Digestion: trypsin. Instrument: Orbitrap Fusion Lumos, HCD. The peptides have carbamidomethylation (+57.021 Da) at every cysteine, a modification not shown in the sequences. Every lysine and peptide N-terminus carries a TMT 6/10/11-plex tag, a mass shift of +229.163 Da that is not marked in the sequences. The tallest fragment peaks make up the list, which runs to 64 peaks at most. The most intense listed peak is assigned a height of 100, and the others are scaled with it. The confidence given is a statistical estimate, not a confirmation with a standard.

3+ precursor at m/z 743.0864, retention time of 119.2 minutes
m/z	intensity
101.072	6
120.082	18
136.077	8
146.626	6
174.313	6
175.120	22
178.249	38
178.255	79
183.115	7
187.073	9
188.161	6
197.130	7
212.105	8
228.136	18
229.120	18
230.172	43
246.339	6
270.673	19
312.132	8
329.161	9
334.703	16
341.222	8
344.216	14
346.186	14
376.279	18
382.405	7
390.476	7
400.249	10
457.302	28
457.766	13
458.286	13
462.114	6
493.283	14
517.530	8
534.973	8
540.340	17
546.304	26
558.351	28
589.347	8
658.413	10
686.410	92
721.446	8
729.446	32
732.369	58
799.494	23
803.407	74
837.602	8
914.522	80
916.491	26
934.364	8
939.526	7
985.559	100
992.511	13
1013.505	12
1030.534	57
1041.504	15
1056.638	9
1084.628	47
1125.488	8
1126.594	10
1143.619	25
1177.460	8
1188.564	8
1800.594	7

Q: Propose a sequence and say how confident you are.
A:
* NLTQIDAVINLAGESIGNR (confident, 99%)

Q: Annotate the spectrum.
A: 985.559 [b7]; 686.410 [b4]; 914.522 [b6]; 803.407 [y8]; 732.369 [y7]; 1030.534 [y10]; 1084.628 [b8]; 230.172 [intact tag]; 558.351 [b3]; 457.302 [b2]; 916.491 [y9]; 546.304 [y5]; 1143.619 [y11]; 799.494 [b5]; 175.120 [y1]; 228.136 [internal IN]; 229.120 [internal ID]; 540.340 [b3-H2O]; 346.186 [y3]; 344.216 [b1]; 1013.505 [y10-NH3]; 1126.594 [y11-NH3]; 658.413 [a4]; 187.073 [internal DA]; 329.161 [y3-NH3]; 1056.638 [a8]; 341.222 [internal INL]; 101.072 [Q immonium]

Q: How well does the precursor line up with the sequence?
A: Expected m/z 743.0796; deviation +9.1 ppm.